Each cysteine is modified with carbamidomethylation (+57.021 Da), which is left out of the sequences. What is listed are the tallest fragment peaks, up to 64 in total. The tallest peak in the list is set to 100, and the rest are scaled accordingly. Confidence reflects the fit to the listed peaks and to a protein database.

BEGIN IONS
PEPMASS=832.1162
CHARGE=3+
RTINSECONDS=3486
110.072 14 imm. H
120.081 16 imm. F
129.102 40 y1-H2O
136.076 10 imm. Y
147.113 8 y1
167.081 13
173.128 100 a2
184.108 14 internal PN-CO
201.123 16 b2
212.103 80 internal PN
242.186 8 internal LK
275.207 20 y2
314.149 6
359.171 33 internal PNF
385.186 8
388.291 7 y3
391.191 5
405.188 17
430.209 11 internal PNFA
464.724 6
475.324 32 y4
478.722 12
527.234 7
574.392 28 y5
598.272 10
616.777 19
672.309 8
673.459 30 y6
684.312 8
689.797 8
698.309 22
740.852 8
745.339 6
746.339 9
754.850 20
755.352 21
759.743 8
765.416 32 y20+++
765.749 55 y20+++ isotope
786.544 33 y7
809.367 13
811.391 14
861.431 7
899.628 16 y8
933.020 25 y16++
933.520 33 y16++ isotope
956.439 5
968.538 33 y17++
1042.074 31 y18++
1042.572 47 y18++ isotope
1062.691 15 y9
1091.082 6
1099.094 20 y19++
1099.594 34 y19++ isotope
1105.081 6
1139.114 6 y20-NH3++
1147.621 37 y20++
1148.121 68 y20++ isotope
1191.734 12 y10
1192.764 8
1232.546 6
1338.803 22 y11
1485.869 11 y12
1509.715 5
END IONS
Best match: SLPNFAGGQHFFEYLLVVSLKK
Confidence: 0.90
Other possibilities: none close
Chemical formula: C120H180N28O30 | Theoretical neutral mass: 2493.3420 Da | Matched intensity: 78% | Protein: DENN domain-containing protein 2D (DENND2D, Q9H6A0) | Protein positions: 43-64 | Neutral mass: 2493.327 Da | Stretches of unproven order: S1-L2, G7-H10

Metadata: Source organism: Homo sapiens. These are HCD spectra.